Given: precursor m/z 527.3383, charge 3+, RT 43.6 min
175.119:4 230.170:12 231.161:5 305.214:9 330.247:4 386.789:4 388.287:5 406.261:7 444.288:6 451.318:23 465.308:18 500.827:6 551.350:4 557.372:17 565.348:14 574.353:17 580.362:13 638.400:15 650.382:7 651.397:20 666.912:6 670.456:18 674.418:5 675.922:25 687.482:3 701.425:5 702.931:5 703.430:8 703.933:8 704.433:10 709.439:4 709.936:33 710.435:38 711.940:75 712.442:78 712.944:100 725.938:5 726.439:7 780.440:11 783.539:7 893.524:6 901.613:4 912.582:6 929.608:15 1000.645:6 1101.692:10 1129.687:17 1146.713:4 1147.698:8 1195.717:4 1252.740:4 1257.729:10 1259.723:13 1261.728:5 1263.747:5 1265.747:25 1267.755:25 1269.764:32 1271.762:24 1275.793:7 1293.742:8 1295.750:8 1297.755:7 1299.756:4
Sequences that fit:
1. (tmtpro)-RIILEAEK(tmtpro) 98%
Mods: a TMTpro tag on the N-terminus and a TMTpro tag on K8; Chemical formula: C59[13C]14H128N14[15N]4O19; Error: -1.5 ppm; Intensity explained: 25%; Bonds covered: 6 of 7; Protein match: GTP-binding protein Rheb (RHEB, Q15382); Residues: 162-169; Species: Homo sapiens
Peak identities:
175.119 4 unassigned
230.170 12 unassigned
231.161 5 b1^2
305.214 9 intact tag
330.247 4 unassigned
386.789 4 unassigned
388.287 5 unassigned
406.261 7 unassigned
444.288 6 unassigned
451.318 23 y1
465.308 18 b5^2
500.827 6 b6^2
551.350 4 y7-H2O^2
557.372 17 b2-NH3
565.348 14 b7^2
574.353 17 unassigned
580.362 13 y2
638.400 15 unassigned
650.382 7 unassigned
651.397 20 y3
666.912 6 unassigned
670.456 18 b3-NH3
674.418 5 unassigned
675.922 25 unassigned
687.482 3 b3
701.425 5 unassigned
702.931 5 unassigned
703.430 8 unassigned
703.933 8 unassigned
704.433 10 unassigned
709.439 4 unassigned
709.936 33 unassigned
710.435 38 unassigned
711.940 75 unassigned
712.442 78 unassigned
712.944 100 unassigned
725.938 5 unassigned
726.439 7 unassigned
780.440 11 y4
783.539 7 b4-NH3
893.524 6 y5
901.613 4 a5
912.582 6 b5-NH3
929.608 15 b5
1000.645 6 b6
1101.692 10 a7
1129.687 17 b7
1146.713 4 unassigned
1147.698 8 unassigned
1195.717 4 unassigned
1252.740 4 unassigned
1257.729 10 unassigned
1259.723 13 unassigned
1261.728 5 unassigned
1263.747 5 unassigned
1265.747 25 unassigned
1267.755 25 unassigned
1269.764 32 unassigned
1271.762 24 unassigned
1275.793 7 unassigned
1293.742 8 unassigned
1295.750 8 unassigned
1297.755 7 unassigned
1299.756 4 unassigned

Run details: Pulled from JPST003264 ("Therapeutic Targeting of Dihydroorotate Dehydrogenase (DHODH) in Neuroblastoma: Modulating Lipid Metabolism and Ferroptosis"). The sample was obtained from Homo sapiens. The sample: strain: SK-N-BE(2)C; material: cells; medium: DMEM with 10% fetal bovine serum; mixed conditions: Regorafenib vs DMSO vehicle, DHODH shRNA knockdown vs LacZ control; fraction: fraction 7. Enzyme used for proteolysis: trypsin. Fragmentation was carried out by HCD, with Orbitrap Fusion Lumos as the instrument.